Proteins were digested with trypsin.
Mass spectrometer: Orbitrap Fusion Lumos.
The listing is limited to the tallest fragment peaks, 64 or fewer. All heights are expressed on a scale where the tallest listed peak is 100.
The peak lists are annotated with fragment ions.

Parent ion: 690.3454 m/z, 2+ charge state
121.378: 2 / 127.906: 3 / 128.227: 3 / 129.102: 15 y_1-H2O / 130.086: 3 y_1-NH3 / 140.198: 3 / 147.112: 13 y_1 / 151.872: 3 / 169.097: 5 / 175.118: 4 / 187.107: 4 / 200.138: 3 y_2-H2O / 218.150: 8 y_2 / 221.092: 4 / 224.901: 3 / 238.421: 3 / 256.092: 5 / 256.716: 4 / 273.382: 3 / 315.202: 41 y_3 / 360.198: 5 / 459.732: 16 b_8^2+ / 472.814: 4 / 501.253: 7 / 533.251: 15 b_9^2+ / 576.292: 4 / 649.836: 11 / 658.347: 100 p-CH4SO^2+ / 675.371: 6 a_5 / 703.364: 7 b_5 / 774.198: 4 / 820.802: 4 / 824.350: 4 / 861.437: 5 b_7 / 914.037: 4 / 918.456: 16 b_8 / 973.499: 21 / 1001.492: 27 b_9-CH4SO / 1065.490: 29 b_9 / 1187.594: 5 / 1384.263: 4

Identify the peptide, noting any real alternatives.
* RFHYVSAGM(+15.99)PAK (prob. 0.99)

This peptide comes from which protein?
Fused isobutyryl-CoA mutase (icmF, A5FHG1), residues 619 to 630.

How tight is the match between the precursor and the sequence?
m/z (calc) = 690.3481; error = -3.9 ppm.